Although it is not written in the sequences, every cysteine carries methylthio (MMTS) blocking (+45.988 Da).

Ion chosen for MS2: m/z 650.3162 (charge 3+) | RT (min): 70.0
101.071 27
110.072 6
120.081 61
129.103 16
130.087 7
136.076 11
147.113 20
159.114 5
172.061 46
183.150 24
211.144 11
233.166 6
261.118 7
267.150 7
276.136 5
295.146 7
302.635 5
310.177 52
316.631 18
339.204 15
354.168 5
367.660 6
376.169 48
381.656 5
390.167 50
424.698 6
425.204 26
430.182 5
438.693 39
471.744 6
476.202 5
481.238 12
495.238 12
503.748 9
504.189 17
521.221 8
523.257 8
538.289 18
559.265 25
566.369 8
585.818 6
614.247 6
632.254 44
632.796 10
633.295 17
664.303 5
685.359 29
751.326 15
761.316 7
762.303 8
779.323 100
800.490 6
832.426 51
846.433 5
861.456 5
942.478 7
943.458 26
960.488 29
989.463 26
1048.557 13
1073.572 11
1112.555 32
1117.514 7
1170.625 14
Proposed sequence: DGGHHQFPLQFFIDYK
Probability: 99%
Mods: none
Calculated monoisotopic mass: 1947.9268 Da
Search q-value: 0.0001
Source protein: Probable oxidoreductase AIM17 (AIM17, P23180)
Residues: 111-126
Order taken from the database: D1-Q6
Assigned peaks: 101.071 [immonium Q], 110.072 [immonium H], 120.081 [immonium F], 129.103 [y1-H2O], 130.087 [y1-NH3], 136.076 [immonium Y], 147.113 [y1], 183.150 [int(PL-CO)], 211.144 [int(PL)], 267.150 [int(FF-CO)], 276.136 [int(QF)], 295.146 [int(FF)], 310.177 [y2], 316.631 [b6^2], 339.204 [int(PLQ)], 381.656 [b7-NH3^2], 390.167 [b7^2], 425.204 [y3], 430.182 [b8-NH3^2], 438.693 [b8^2], 471.744 [y7-H2O^2], 495.238 [b9^2], 523.257 [int(FFID)], 538.289 [y4], 559.265 [b10^2], 585.818 [y9^2], 614.247 [b6-H2O], 632.254 [b6], 632.796 [b11^2], 685.359 [y5], 751.326 [a7], 761.316 [b7-H2O], 762.303 [b7-NH3], 779.323 [b7], 832.426 [y6], 942.478 [y7-H2O], 943.458 [y7-NH3], 960.488 [y7], 989.463 [b9], 1073.572 [y8], 1117.514 [b10], 1170.625 [y9]

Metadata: The sample analysed here came from Saccharomyces cerevisiae. Recorded for this sample: material: mitochondria; method: Orbitrap Exploris 480, DDA positive mode. The enzyme used for digestion was trypsin.